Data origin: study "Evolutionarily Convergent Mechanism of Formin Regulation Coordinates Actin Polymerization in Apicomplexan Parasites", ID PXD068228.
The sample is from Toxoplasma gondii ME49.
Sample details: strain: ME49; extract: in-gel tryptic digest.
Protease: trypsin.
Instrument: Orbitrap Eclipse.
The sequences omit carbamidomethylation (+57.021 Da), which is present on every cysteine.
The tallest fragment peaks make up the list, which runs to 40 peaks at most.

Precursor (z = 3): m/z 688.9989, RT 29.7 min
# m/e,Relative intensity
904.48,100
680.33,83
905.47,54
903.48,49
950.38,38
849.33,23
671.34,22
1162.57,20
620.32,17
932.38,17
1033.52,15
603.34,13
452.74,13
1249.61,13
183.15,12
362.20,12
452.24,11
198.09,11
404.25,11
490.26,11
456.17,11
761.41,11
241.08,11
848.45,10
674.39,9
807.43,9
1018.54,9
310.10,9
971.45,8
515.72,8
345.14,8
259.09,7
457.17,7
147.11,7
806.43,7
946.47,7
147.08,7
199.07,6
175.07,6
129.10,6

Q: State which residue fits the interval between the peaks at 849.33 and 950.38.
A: The peaks are 101.05 apart, matching threonine (T) with residue mass 101.05.

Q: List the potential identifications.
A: SSSSNRDDTPLGSSALQNTK, probability 0.99

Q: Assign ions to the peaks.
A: 905.47 -> y(9), 950.38 -> b(9), 849.33 -> b(8), 932.38 -> b(9)-H2O, 603.34 -> y(5), 362.20 -> y(3), 490.26 -> y(4), 761.41 -> y(7), 848.45 -> y(8), 674.39 -> y(6), 1018.54 -> y(10), 147.11 -> y(1), 147.08 -> a(2), 175.07 -> b(2), 129.10 -> y(1)-H2O
Likely interfering peptide: QSEEPSVSESGLK (2+, m/z 688.83): 345.14 -> b(3), 404.25 -> y(4), 620.32 -> y(6), 806.43 -> y(8), 903.48 -> y(9)